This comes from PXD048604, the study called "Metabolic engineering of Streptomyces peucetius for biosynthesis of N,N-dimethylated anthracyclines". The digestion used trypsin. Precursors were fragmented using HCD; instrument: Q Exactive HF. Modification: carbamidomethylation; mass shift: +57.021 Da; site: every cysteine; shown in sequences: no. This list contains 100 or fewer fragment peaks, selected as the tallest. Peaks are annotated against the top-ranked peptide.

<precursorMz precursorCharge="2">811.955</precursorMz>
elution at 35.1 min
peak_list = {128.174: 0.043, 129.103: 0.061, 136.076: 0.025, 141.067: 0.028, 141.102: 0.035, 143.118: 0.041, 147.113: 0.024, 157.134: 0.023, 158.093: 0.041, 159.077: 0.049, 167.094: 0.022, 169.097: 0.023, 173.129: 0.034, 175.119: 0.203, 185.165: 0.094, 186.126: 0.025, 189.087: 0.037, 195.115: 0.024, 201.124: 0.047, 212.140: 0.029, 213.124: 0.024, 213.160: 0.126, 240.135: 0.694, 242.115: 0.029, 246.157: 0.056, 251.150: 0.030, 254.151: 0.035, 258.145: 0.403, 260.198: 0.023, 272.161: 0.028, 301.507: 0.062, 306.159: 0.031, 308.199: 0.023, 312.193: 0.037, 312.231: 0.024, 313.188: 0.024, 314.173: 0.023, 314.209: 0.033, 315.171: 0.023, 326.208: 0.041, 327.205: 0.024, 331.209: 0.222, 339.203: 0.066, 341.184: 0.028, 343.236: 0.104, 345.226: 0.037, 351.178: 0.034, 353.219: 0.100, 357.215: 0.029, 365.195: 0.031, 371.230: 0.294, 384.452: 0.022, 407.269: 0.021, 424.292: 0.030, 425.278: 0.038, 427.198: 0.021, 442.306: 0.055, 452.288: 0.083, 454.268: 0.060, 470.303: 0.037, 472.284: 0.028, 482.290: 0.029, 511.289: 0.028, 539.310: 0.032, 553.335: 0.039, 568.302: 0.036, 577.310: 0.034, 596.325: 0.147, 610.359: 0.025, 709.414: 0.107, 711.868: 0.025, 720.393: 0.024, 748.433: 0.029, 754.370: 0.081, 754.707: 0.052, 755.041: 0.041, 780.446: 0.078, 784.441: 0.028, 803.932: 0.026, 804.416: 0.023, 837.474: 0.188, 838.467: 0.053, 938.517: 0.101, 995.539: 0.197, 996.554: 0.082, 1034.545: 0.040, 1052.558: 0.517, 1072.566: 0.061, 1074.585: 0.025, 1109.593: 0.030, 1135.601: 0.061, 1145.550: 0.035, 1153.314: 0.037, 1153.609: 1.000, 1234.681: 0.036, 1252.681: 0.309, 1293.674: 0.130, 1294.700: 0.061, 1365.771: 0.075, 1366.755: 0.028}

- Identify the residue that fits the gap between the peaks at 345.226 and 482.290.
  The peaks are 137.064 apart, matching histidine (H) with residue mass 137.059.

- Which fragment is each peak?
  y1 175.119 | y2 246.157 | y3 345.226 | y4 482.290 | y5 539.310 | y6 596.325 | y7 709.414 | y8 780.446 | y9 837.474 | y10 938.517 | y11 995.539 | y12 1052.558 | y13 1153.609 | y13²⁺ 577.310 | y14 1252.681 | y15 1365.771 | b2 159.077 | b3 258.145 | b4 371.230 | b5 470.303 | y1-NH3 158.093 | y12-H2O 1034.545 | y13-H2O 1135.601 | y13-H2O²⁺ 568.302 | y14-H2O 1234.681 | b2-H2O 141.067 | b3-H2O 240.135 | b4-H2O 353.219 | b5-H2O 452.288 | b6-H2O 553.335 | b7-H2O 610.359 | a4 343.236 | a5 442.306 | int(TV-CO) 173.129 | int(VL-CO) 185.165 | int(TV) 201.124 | int(VL) 213.160 | int(VLV) 312.231 | int(TVL) 314.209 | int(GGHV) 351.178 | int(LGGH) 365.195

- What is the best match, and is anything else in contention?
  GTVLVTGGTGALGGHVAR
Est. probability: 99%

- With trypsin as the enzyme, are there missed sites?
  Missed sites: 0.

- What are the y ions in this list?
  y1, y2, y3, y4, y5, y6, y7, y8, y9, y10, y11, y12, y13, y14 and y15.